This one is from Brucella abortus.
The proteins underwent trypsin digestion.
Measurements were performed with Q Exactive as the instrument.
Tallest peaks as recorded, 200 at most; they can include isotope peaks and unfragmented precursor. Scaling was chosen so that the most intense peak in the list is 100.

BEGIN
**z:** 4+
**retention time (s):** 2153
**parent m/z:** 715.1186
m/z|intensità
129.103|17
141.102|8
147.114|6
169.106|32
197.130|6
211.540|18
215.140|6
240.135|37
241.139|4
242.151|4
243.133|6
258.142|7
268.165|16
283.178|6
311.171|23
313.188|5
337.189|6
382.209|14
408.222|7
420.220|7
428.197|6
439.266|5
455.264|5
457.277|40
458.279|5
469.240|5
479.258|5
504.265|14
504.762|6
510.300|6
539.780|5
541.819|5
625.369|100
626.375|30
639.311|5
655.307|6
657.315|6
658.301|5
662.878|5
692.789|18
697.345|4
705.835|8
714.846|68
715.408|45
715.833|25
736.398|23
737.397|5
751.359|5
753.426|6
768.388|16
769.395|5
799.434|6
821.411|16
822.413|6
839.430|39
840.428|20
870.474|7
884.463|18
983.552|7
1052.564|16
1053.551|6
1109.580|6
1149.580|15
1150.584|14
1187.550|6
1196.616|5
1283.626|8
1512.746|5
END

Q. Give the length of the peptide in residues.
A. 32 residues in total.

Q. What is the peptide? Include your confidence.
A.
* EEAKPAAAAPAAAPVASASSGPAMQPAPAAAK	99%

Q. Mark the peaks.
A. y1-H2O (129.103), y1 (147.114), int PV (197.130), int PAA (240.135), int PAA M+1 (241.139), int APV (268.165), int PAAA (311.171), y7 2+ (313.188), int PAPA (337.189), int PAAAA (382.209), int PAAAP (408.222), b9 2+ (420.220), int PAMQ (428.197), y5 (457.277), y5 M+1 (458.279), int PAAAAP (479.258), b11 2+ (504.265), b11 2+ M+1 (504.762), b12 2+ (539.780), y7 (625.369), y7 M+1 (626.375), b7 (697.345), y8-NH3 (736.398), y8-NH3 M+1 (737.397), b8-NH3 (751.359), y8 (753.426), b8 (768.388), b8 M+1 (769.395), b9-H2O (821.411), b9-H2O M+1 (822.413), b9 (839.430), b9 M+1 (840.428), y9 (884.463), y11 (1052.564), y12 (1109.580), b13 (1149.580), b13 M+1 (1150.584), y13 (1196.616), y14 (1283.626), y17 (1512.746)

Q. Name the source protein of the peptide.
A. Dihydrolipoyllysine-residue succinyltransferase component of 2-oxoglutarate dehydrogenase complex (sucB, Q57AX6), residues 92 to 123.

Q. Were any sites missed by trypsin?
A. No site was missed.